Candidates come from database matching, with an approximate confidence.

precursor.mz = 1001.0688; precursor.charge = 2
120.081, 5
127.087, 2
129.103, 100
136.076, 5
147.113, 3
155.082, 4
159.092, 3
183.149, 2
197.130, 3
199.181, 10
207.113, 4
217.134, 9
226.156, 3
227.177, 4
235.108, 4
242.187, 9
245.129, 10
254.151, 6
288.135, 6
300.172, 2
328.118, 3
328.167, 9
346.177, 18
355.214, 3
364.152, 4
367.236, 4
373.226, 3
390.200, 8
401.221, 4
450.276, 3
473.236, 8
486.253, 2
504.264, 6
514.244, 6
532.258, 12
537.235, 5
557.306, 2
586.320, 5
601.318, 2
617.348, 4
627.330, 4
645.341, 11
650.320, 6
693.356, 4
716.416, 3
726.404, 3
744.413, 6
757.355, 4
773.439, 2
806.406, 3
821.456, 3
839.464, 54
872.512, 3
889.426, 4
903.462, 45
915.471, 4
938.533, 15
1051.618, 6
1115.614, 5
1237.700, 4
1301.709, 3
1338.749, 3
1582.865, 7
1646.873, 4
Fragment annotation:
- imm F, 120.081
- y1-H2O, 129.103
- y1, 147.113
- imm W, 159.092
- a2, 199.181
- b2, 227.177
- VPG internal, 254.151
- PFT-H2O internal, 328.167
- PFT internal, 346.177
- IVPG internal, 367.236
- KPF internal, 373.226
- y4, 390.200
- TWI internal, 401.221
- y5-CH4SO, 473.236
- PFTW internal, 532.258
- y5, 537.235
- y6-CH4SO, 586.320
- PFTWI internal, 645.341
- y6, 650.320
- y13-NH3²⁺, 693.356
- PFTWIV internal, 744.413
- y8, 806.406
- y9-CH4SO, 839.464
- y9, 903.462
- y10-CH4SO, 938.533
- y11-CH4SO, 1051.618
- y11, 1115.614
- y12-CH4SO, 1237.700
- y12, 1301.709
- y13-CH4SO, 1338.749
- y15-CH4SO, 1582.865
- y15, 1646.873
Best candidate: LLKPFTWIVPGVLM(+15.99)GGEK, confident
Mods: oxidation on M14 | Elemental formula: C96H153N21O23S | Calculated monoisotopic mass: 2000.1169 Da | Mass error: +3.1 ppm | Bond coverage: 10 of 17 | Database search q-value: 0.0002 | Protein: ATP-dependent DNA helicase DDX31 (DDX31, Q9H8H2) | Location: 328-345 | Observed mass: 2000.123 Da | Order taken from the database: P4-T6, I8-V9, G11-V12, G15-E17

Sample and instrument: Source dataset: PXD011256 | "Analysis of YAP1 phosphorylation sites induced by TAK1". Sample from Homo sapiens. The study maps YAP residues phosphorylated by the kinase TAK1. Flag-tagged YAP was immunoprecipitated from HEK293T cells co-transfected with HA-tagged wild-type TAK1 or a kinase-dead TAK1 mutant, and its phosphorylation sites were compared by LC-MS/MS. Sample details: strain: HEK293T; material: cells; genotype: Flag-YAP with HA-TAK1 overexpression; extract: anti-Flag immunoprecipitate (YAP). Enzymatic digestion was performed using trypsin. Acquired on LTQ Orbitrap Elite with HCD.